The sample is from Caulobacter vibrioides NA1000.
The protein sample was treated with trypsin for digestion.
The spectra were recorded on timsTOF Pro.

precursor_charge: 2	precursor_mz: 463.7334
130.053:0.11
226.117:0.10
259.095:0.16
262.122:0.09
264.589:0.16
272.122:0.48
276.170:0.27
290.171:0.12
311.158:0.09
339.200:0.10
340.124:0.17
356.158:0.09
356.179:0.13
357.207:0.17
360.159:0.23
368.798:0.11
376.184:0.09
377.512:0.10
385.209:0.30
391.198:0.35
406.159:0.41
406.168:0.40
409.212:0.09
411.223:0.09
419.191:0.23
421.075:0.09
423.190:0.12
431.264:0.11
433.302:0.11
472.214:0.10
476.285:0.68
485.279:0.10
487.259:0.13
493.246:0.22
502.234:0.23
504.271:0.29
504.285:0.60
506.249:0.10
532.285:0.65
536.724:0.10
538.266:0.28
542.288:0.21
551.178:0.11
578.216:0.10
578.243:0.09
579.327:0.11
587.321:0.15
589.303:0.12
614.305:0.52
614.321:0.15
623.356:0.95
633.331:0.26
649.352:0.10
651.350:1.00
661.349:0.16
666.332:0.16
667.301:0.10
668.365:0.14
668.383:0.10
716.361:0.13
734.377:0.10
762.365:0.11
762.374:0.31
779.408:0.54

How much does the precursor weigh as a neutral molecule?
925.452 Da, from (m/z − 1.00728) × 2.

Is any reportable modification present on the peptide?
None to report.

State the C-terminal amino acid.
Residue: glutamate (E).

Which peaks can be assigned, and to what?
423.190: y3 +FQE, 276.170: b2 +FK, 391.198: b3 +D, 504.285: b4 +I, 651.350: b5 +F, 779.408: b6 +Q, 259.095: y2-17, 406.159: y3-17, 762.365: y6-17, 487.259: b4-17, 476.285: a4, 623.356: a5, 376.184: internal DIF

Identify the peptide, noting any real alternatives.
#1 FKDIFQE | probable, 90%